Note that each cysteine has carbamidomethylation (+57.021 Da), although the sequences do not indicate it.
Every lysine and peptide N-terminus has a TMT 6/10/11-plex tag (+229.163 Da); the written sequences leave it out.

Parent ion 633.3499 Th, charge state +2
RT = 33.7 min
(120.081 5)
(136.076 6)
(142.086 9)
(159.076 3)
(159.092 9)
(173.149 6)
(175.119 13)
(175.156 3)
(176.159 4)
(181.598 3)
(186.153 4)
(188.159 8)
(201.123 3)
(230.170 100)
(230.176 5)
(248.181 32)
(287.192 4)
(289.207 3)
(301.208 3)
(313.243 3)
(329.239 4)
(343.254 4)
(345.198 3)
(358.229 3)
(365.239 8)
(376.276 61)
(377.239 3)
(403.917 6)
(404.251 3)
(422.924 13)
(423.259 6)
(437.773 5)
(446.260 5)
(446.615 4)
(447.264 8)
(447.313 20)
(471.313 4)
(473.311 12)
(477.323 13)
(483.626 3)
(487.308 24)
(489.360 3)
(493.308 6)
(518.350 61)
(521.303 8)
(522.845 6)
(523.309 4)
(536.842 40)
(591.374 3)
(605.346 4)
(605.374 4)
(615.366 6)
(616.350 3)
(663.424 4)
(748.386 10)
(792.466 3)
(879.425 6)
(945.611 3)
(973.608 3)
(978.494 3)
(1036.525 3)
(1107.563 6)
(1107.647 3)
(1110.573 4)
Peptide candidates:
* SCTIGMVLR	probable
PTMs: only the fixed ones
Mass error: +1.4 ppm
Intensity explained: 21%
Backbone bonds with an ion: 4 of 8
Precursor neutral mass: 1264.685 Da
Peak identities:
  175.12 y1
  230.17 cleaved tag
  289.21 a1
  748.39 b5
  879.43 b6
  978.49 b7

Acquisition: The biological material was derived from Rattus norvegicus. Conditions of this sample: material: whole brain. The peptides come from proteins digested with trypsin. Instrument = Orbitrap Fusion; fragmentation = HCD.